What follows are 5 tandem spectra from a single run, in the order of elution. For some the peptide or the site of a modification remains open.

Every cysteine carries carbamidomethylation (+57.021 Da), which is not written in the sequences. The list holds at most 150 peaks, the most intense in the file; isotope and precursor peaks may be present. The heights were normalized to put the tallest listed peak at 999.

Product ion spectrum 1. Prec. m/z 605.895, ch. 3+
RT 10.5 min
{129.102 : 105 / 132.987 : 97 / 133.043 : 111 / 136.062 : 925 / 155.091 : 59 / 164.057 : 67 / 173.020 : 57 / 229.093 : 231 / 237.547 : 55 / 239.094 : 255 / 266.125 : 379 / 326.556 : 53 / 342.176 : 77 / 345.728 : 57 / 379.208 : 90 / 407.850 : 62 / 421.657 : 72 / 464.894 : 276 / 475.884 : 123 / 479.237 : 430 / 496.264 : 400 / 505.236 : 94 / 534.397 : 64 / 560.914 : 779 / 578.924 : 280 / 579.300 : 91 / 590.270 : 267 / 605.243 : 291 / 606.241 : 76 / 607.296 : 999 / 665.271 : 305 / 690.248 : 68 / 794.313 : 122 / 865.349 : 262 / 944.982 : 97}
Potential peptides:
1. KCNDDGTCAECDNTR [90%]
Matched intensity: 12%; Organism: Giardia intestinalis; Measured neutral mass: 1814.663 Da
Annotation:
- y5, 665.271
- y7, 865.349
- y6, 794.313
- imm C(cam), 133.043
- y4, 505.236
- b6, 690.248

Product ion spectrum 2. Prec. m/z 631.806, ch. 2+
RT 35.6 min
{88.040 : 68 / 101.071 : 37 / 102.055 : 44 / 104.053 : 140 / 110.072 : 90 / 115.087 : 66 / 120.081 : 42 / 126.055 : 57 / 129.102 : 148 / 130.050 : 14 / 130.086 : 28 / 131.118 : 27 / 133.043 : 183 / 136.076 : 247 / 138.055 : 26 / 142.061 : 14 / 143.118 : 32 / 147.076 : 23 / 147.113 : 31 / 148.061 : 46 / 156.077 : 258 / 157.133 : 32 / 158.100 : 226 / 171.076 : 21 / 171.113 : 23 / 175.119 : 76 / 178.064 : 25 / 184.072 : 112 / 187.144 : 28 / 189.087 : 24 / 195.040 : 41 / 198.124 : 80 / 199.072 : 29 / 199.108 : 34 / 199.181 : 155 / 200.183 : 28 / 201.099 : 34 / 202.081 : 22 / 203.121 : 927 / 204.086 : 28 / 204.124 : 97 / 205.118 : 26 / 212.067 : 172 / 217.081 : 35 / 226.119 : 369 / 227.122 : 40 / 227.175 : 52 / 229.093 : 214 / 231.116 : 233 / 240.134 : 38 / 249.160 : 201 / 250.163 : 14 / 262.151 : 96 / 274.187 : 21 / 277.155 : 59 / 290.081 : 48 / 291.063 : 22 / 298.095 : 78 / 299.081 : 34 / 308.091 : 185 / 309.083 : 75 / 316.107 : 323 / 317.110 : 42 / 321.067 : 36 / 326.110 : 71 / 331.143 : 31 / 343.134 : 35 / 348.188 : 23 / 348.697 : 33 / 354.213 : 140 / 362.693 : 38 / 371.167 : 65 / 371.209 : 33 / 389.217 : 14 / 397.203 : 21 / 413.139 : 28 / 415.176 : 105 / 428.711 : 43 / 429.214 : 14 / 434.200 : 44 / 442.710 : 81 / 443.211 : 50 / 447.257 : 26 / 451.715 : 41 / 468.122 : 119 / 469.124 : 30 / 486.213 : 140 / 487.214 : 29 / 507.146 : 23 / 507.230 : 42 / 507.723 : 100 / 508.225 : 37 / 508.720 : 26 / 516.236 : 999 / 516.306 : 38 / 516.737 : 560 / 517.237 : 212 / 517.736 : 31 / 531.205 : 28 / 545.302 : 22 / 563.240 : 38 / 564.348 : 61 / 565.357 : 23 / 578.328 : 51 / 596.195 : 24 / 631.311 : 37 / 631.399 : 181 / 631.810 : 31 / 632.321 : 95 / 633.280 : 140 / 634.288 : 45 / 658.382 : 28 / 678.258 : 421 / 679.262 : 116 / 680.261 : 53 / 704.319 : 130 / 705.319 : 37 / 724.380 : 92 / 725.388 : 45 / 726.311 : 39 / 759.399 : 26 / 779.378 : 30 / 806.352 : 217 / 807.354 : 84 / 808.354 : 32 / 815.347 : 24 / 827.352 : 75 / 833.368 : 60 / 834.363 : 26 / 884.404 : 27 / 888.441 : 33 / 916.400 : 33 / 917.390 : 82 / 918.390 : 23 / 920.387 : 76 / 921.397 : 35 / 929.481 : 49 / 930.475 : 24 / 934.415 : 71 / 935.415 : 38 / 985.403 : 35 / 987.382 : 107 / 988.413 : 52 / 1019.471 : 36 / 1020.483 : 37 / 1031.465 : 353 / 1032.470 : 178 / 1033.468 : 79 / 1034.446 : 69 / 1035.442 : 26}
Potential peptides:
1. DKMENEIEVR [70%]
Measured neutral mass: 1261.597 Da
Annotation:
- b2-H2O, 226.119
- imm M, 104.053
- b8-H2O++, 486.213
- y1, 175.119
- a1, 88.040
- imm E, 102.055
- b2-H2O iso1, 227.122
- y7, 888.441
- y6, 759.399
- y2, 274.187

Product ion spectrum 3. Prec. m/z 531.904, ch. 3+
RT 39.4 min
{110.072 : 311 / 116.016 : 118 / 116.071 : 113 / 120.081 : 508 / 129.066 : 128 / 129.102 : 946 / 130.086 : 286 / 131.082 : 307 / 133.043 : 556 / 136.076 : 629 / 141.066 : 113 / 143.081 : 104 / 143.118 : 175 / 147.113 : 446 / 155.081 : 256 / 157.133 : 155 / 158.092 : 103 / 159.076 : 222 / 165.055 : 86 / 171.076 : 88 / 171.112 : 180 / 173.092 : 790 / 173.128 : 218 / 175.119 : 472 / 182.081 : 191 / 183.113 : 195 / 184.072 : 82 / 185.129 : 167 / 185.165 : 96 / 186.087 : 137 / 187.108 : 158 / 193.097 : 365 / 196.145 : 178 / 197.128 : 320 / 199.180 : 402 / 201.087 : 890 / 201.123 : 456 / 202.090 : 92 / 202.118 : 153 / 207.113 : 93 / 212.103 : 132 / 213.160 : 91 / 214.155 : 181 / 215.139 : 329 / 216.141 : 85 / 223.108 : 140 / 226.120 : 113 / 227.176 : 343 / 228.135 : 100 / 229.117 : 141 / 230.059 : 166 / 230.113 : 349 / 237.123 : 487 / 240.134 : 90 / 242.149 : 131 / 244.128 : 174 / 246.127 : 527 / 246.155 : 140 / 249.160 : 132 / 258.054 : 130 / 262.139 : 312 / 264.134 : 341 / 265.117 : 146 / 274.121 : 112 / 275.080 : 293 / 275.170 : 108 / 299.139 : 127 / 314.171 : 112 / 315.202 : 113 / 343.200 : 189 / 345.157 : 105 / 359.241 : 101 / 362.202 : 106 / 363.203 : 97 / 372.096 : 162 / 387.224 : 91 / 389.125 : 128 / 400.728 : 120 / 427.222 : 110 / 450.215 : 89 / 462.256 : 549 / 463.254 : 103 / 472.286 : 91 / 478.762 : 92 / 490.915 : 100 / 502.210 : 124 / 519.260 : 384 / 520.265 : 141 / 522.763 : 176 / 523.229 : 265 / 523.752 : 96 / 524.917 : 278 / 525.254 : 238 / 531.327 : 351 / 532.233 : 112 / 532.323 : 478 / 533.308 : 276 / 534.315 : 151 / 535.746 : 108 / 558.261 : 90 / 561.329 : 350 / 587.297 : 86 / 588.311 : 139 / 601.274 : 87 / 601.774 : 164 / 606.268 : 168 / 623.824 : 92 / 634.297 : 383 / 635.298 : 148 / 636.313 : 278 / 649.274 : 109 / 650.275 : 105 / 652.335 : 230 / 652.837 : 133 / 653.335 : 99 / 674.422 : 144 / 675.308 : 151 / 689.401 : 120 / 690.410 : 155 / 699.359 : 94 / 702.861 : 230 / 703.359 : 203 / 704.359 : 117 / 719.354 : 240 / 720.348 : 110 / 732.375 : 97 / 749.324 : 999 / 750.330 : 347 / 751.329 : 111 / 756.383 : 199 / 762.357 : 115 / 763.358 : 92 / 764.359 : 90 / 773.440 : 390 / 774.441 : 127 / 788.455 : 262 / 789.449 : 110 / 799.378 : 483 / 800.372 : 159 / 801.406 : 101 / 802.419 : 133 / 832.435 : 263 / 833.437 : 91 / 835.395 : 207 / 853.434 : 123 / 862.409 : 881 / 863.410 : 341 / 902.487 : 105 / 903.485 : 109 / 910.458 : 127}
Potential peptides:
1. CISYCGPGGAGHMVK [90%]
Matched intensity: 14%; Organism: Giardia intestinalis; Measured neutral mass: 1592.690 Da
Annotation:
- y1-H2O, 129.102
- imm Y, 136.076
- a1, 133.043
- a2, 246.127
- y1, 147.113
- imm H, 110.072
- y1-NH3, 130.086
- y8, 756.383
- y10, 910.458
- y9, 853.434
- b2, 274.121
- y9++, 427.222
- y11++, 535.746
- y7, 699.359
Probable second peptide in the scan: AEIDDCLAR (2+), giving y1 175.119, b2 201.087, y2 246.155, b3 314.171, y3 359.241, y5 634.297, y6 749.324, y7 862.409

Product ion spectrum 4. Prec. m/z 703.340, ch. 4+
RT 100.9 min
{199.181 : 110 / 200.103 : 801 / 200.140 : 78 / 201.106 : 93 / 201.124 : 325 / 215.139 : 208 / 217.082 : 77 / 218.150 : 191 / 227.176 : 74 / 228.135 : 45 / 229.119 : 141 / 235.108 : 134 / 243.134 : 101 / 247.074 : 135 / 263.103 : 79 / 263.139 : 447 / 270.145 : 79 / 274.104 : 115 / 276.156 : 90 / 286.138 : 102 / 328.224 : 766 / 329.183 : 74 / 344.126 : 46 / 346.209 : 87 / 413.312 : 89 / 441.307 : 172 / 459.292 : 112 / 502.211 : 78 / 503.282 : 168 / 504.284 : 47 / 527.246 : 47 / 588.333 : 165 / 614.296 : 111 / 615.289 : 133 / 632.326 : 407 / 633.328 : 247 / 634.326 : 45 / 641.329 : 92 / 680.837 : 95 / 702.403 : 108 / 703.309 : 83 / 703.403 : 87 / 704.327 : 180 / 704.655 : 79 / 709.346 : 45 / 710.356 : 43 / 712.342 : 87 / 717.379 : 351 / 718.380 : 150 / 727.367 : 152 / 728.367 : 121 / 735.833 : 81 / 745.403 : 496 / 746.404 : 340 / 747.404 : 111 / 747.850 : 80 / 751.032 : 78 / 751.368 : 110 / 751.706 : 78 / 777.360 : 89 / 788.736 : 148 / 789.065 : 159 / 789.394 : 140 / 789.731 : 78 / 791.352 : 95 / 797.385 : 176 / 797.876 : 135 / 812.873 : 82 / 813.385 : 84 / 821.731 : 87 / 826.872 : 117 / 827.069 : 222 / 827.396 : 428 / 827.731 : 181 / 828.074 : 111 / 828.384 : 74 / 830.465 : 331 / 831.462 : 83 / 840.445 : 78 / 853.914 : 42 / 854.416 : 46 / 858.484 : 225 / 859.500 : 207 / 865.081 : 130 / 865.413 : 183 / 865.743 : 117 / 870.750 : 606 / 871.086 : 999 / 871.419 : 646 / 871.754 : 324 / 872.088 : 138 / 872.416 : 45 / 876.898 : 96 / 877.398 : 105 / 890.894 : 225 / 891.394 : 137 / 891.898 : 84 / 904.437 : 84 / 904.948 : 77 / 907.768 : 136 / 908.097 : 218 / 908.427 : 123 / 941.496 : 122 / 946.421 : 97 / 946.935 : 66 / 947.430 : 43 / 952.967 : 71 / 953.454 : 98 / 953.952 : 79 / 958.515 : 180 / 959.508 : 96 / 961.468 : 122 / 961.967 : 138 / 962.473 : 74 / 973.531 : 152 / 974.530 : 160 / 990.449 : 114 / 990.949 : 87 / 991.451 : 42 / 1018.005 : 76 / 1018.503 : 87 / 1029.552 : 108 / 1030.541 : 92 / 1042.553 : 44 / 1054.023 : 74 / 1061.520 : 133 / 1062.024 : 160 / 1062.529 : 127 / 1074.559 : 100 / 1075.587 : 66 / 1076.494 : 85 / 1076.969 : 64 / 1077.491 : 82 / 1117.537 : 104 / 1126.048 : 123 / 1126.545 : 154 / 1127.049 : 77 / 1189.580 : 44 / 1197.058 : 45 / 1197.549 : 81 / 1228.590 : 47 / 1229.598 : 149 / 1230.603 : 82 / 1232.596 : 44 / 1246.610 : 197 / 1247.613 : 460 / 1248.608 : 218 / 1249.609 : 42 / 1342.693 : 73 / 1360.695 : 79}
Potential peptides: no confident match
Measured neutral mass: 2809.331 Da

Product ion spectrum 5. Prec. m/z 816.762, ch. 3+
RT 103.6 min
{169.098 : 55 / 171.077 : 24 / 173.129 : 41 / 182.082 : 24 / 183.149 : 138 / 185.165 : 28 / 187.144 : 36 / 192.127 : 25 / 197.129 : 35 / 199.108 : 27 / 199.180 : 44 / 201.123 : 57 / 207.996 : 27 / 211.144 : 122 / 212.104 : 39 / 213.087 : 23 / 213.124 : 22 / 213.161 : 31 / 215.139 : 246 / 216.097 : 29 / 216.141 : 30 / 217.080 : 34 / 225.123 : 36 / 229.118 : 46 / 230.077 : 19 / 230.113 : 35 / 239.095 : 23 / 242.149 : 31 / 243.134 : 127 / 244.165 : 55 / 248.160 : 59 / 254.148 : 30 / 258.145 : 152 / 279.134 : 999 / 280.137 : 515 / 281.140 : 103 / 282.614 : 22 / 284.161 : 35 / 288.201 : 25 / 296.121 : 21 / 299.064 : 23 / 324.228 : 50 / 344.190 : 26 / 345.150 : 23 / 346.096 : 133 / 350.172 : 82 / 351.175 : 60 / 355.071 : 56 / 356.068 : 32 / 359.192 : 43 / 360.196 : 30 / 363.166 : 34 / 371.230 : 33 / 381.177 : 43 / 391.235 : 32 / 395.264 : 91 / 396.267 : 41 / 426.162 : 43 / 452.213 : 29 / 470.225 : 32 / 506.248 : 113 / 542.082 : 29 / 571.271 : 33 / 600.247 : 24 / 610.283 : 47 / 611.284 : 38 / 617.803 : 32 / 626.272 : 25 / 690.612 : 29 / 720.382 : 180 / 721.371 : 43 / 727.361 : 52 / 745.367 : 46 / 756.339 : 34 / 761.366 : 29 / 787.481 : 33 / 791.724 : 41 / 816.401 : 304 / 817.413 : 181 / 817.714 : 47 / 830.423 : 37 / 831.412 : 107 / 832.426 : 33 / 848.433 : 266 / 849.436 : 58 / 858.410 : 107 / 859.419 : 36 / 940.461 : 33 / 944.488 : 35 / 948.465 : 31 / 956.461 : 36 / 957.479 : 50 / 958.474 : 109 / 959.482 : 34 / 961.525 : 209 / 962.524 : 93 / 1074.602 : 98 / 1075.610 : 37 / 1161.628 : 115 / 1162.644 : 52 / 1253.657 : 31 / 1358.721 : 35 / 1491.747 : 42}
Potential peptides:
1. ELSSATGVIVDNTSLIQTLEETK [90%]
Matched intensity: 32%; Organism: Giardia intestinalis; Measured neutral mass: 2447.264 Da
Annotation:
- y7, 848.433
- a2, 215.139
- y8, 961.525
- y6, 720.382
- internal-TGV, 258.145
- b2, 243.134
- y10, 1161.628
- y4, 506.248
- y7-NH3, 831.412
- y9, 1074.602
- y8 iso1, 962.524
- y2, 248.160
- y7 iso1, 849.436
- b8-H2O, 727.361
- b8, 745.367
- y3-H2O, 359.192
- y13, 1491.747
- internal-ATG-H2O, 212.104
- y9 iso1, 1075.610
- y7-H2O, 830.423
- b2-H2O, 225.123
- y8-NH3, 944.488
- y12-H2O, 1358.721
- internal-ATG, 230.113
- internal-TGVI, 371.230
- b6-H2O, 571.271
- b5-H2O, 470.225
- a2 iso1, 216.141

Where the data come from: Taxon: Giardia lamblia ATCC 50803. Recorded for this sample: material: trophozoite cells; medium: TYI-S-33; strain: WB-C6; genotype: parental, metronidazole sensitive. Proteolytic enzyme: trypsin. The instrument in this experiment was Q Exactive Plus; ions were fragmented by HCD.